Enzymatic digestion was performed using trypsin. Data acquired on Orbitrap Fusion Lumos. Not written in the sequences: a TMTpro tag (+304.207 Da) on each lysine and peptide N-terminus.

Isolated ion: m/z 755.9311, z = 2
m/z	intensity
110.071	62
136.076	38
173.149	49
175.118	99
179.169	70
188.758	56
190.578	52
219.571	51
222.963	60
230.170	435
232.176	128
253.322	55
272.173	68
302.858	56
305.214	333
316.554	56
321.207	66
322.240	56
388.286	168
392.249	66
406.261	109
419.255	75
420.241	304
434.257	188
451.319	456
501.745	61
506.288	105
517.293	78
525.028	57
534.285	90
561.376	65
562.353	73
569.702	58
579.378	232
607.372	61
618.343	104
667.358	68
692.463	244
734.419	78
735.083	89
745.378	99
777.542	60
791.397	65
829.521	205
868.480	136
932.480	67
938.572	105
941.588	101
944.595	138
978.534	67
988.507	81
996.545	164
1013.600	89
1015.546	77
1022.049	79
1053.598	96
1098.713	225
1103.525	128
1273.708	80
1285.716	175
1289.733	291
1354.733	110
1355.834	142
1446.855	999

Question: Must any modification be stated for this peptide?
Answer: Yes (oxidation on M2).

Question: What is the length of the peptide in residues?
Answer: Its length is 7 residues.

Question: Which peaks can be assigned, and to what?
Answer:
immonium H	110.071
whole tag	305.214
a1	406.261
b1	434.257
y1	451.319
b2-CH4SO	517.293
y2-NH3	562.353
y2	579.378
b3-CH4SO	618.343
y3	692.463
y4	829.521
b5-CH4SO	868.480
b5	932.480
b6-CH4SO	996.545
y6-CH4SO	1013.600

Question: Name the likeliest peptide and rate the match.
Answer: EM(+15.99)THLQK [0.98]

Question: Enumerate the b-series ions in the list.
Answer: b1 and b5.

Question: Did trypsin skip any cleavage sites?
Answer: None.